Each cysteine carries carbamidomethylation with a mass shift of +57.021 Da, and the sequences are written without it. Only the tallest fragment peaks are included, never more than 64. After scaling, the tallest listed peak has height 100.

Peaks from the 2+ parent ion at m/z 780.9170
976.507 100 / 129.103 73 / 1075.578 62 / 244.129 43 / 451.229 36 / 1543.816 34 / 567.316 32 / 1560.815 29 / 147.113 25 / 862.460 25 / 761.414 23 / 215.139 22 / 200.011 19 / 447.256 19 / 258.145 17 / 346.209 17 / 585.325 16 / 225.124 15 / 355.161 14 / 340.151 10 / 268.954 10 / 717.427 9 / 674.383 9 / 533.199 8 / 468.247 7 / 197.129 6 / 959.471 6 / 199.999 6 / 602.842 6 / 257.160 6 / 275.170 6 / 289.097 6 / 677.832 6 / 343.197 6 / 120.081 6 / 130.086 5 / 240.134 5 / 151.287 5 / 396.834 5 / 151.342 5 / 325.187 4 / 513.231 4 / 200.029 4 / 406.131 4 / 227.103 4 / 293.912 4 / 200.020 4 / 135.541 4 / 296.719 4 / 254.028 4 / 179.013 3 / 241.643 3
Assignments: 147.11 -> y1 +K, 275.17 -> y2 +Q, 346.21 -> y3 +A, 447.26 -> y4 +T, 674.38 -> y7 +GGL, 761.41 -> y8 +S, 862.46 -> y9 +T, 976.51 -> y10 +N, 1075.58 -> y11 +V, 585.33 -> b5, 129.10 -> y1-H2O, 130.09 -> y1-NH3, 257.16 -> y2-H2O, 258.15 -> y2-NH3, 959.47 -> y10-NH3, 225.12 -> b2-H2O, 340.15 -> b3-H2O, 468.25 -> b4-H2O, 567.32 -> b5-H2O, 215.14 -> a2, 1560.82 -> p, 244.13 -> internal-DK, 343.20 -> internal-DKV
Possible identities: {"ELDKVNTSGGLTAQK": "99%"}
Elemental formula: C65H113N19O25; Theoretical neutral mass: 1559.8155 Da; Mass error: +2.5 ppm; Share of listed intensity explained: 71%; Backbone bonds with an ion: 9 of 14; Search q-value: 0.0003; Source protein: Lipoprotein (TPHV1_20011, A0A0B7GS89); Residues: 318-332

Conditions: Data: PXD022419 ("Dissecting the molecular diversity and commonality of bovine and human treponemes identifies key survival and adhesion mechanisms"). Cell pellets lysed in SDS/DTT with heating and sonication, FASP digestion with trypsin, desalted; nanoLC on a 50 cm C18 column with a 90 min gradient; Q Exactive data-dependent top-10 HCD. Experimental condition: organism: Treponema phagedenis; material: cell pellet. Proteolysis was carried out with trypsin. Instrument used: Q Exactive.